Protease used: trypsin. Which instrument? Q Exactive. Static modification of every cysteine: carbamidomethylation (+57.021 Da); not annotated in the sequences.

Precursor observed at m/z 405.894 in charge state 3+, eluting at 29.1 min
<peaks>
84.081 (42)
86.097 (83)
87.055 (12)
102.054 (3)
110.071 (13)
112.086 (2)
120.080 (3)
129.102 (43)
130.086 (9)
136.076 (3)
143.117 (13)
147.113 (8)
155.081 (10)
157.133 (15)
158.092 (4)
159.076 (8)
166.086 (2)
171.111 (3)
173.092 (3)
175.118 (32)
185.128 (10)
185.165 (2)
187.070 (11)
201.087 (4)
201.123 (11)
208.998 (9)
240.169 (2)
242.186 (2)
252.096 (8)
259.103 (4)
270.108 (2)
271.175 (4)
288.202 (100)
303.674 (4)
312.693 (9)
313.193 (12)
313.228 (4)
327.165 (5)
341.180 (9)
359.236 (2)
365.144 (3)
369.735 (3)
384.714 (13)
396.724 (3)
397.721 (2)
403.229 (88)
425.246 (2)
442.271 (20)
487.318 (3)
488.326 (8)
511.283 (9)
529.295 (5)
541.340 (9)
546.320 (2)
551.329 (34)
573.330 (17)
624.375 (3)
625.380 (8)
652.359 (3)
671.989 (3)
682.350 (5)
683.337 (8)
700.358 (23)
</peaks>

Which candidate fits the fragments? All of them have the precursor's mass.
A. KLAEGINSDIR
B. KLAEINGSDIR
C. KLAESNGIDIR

C
The b and y ion matches total 6 for A, 6 for B and 9 for C.

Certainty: 99%
Interpreted peaks: Imm-K-NH3 (84.08); Imm-L/I (86.10); Imm-N (87.06); Imm-E (102.05); Imm-R-NH3 (112.09); int(GI-CO) (143.12); int(LA-CO) (157.13); y1-NH3+ (158.09); int(GI) (171.11); int(AE-CO) (173.09); y1+ (175.12); int(LA) (185.13); int(AE) (201.09); b2+ (242.19); int(SNG) (259.10); y2-NH3+ (271.18); y2+ (288.20); b3+ (313.23); y3+ (403.23); b4-NH3+ (425.25); b4+ (442.27); b5-H2O+ (511.28); b5+ (529.30); y5+ (573.33); b7-H2O+ (682.35); b7-NH3+ (683.34); b7+ (700.36)